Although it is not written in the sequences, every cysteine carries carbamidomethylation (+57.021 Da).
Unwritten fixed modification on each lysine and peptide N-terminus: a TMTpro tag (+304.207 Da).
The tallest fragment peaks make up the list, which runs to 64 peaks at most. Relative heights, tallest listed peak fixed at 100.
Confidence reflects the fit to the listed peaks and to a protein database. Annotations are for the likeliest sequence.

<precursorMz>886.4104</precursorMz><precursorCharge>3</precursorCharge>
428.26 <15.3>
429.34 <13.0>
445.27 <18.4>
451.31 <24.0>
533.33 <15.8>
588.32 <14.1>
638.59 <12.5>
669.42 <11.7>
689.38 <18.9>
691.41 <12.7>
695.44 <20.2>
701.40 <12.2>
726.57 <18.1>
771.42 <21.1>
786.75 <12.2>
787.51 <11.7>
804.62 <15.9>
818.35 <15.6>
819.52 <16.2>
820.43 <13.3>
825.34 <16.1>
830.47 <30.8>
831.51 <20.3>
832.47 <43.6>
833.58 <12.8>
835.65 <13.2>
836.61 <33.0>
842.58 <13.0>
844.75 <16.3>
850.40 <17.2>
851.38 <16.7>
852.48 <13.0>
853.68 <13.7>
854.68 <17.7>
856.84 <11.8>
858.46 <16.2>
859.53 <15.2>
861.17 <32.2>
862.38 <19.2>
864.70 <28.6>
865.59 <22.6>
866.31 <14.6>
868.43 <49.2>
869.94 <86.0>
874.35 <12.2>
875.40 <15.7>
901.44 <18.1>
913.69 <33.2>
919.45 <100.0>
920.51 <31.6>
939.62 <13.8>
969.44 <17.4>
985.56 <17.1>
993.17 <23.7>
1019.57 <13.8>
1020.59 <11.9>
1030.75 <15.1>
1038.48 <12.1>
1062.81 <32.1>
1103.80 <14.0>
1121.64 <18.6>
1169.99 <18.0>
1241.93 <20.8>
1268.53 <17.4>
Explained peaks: y5+ (588.32), y6+ (689.38), y7+ (818.35), y8+ (875.40), y9+ (1038.48), y11+ (1268.53), y12++ (691.41), y15++ (869.94), y16++ (913.69), b3+ (669.42), b4+ (832.47), b5+ (919.45), y8-NH3+ (858.46), b5-H2O+ (901.44), b4+ isotope (833.58)
Top candidate: GCFYSPPYLDDYGETDQGLR
Probability: 99%
Other candidates: n/a
Mods: only the fixed ones
Chemical formula: C112[13C]7H170N26[15N]2O39S
Share of listed intensity explained: 32%
Bond coverage: 10 of 19
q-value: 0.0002
From protein: E3 ubiquitin-protein ligase UBR2 (UBR2, Q8IWV8)
Location: 1690-1709
Neutral mass: 2656.209 Da
Stretches of unproven order: G1-F3, P6-Y8, D16-R20

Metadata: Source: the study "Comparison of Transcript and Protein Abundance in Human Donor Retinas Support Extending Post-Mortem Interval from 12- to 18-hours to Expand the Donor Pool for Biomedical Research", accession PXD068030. Material from Homo sapiens was analysed. Sample details: material: retina (macular punch inferior to fovea); mixed in multiplex: post-mortem interval 12 h and 18 h, 7 donors; fraction: high pH fraction 21% acetonitrile. Proteins were subjected to digestion with trypsin. Instrument and fragmentation method: Orbitrap Eclipse, CID. Fragments were measured at unit resolution, so match them within 0.5 m/z.